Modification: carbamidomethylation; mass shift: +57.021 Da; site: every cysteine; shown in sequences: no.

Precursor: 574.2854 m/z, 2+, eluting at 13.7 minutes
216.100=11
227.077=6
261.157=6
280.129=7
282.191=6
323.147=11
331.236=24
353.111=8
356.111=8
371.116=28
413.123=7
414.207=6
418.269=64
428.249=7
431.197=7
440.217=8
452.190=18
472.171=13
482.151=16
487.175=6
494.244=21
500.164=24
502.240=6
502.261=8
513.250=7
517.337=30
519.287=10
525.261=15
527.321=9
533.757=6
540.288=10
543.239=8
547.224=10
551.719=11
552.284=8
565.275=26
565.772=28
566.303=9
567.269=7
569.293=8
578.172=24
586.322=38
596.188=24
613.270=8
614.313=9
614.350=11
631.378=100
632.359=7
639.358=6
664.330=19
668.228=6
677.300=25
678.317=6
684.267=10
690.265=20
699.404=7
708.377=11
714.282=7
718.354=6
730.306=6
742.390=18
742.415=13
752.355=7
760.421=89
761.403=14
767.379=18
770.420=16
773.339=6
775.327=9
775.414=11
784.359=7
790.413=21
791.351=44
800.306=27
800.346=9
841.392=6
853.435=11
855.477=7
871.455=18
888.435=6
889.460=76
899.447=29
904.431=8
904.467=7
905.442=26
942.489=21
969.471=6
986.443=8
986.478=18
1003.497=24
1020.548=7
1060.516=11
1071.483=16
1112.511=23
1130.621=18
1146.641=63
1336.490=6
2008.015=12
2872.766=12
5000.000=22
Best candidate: SGNEENVSLAK (high)
Modified residues: none
Theoretical neutral mass: 1146.5517 Da
Precursor error: +4.0 ppm
Intensity explained: 38%
Bond coverage: 8 of 10
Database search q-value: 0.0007
Precursor neutral mass: 1146.556 Da
Order not shown by the fragments: L9-K11
Peak labels:
- 331.236: y3
- 371.116: b4-NH3
- 418.269: y4
- 500.164: b5-NH3
- 502.261: y9²⁺
- 517.337: y5
- 565.275: parent-H2O²⁺
- 565.772: parent-NH3²⁺
- 614.350: y6-NH3
- 631.378: y6
- 730.306: b7
- 742.415: y7-H2O
- 760.421: y7
- 800.306: b8-NH3
- 871.455: y8-H2O
- 889.460: y8
- 986.478: y9-NH3
- 1003.497: y9
- 1060.516: y10

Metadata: organism=Adineta vaga. The sample: material: whole animal soluble protein extract. The enzyme used for digestion was trypsin. Spectrometer: timsTOF Pro.